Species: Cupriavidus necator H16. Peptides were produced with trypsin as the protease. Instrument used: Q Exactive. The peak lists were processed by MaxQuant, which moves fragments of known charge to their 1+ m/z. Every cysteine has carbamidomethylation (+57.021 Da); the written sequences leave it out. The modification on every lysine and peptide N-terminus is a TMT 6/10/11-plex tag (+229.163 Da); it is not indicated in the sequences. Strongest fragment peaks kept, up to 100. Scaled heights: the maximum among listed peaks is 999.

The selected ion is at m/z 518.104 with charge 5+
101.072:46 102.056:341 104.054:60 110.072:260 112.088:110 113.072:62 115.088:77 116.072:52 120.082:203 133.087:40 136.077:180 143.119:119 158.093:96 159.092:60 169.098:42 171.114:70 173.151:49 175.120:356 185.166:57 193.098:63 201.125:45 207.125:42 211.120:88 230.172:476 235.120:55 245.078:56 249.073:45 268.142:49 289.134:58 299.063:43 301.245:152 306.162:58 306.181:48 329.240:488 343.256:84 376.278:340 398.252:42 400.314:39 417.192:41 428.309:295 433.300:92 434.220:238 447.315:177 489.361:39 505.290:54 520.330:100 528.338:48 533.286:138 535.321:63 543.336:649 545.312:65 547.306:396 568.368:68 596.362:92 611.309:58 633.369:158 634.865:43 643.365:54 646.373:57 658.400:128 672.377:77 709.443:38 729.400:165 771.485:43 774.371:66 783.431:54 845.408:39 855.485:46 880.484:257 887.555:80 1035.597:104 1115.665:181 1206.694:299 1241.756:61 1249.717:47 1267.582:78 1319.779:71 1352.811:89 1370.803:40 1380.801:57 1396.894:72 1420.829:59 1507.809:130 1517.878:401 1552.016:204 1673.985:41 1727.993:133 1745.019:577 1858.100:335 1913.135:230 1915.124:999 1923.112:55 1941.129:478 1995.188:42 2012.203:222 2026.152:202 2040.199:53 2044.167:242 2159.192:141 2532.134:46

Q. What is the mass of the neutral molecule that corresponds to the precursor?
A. The expression (m/z − 1.00728) × 5 evaluates to 2585.484 Da.

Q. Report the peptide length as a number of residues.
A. It has 21 residues.

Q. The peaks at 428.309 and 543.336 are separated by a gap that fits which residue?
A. A gap of 115.027 fits aspartate (D), residue mass 115.027.

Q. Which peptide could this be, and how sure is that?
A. VVDEGLARPTLIGRPHVIQMR - very strong, 99%

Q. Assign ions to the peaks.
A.
ion	m/z
y1	175.120
y2	306.162
y3	434.220
y4	547.306
y5	646.373
y6	783.431
y7	880.484
y10	1206.694
y11	1319.779
y12	1420.829
y13	1517.878
y14	1673.985
y15	1745.019
y16	1858.100
y17	1915.124
y18	2044.167
y19	2159.192
b1	329.240
b2	428.309
b3	543.336
b4	672.377
b5	729.400
b8^2	535.321
b11	1380.801
b16	1941.129
b17	2040.199
y1-NH3	158.093
y2-NH3	289.134
y3-NH3	417.192
y15-NH3	1727.993
y18-H2O	2026.152
b10-H2O	1249.717
b16-H2O	1923.112
a1	301.245
a2	400.314
a11	1352.811
a16	1913.135
a17	2012.203
internal GL-CO	143.119
internal GL	171.114
internal PH-CO	207.125
internal PH	235.120
internal DE	245.078
internal GLAR	398.252
imm. Q	101.072
imm. E	102.056
imm. M	104.054
imm. H	110.072
imm. R-NH3	112.088
intact tag	230.172

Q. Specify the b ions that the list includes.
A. b1, b2, b3, b4, b5, b8, b11, b16 and b17.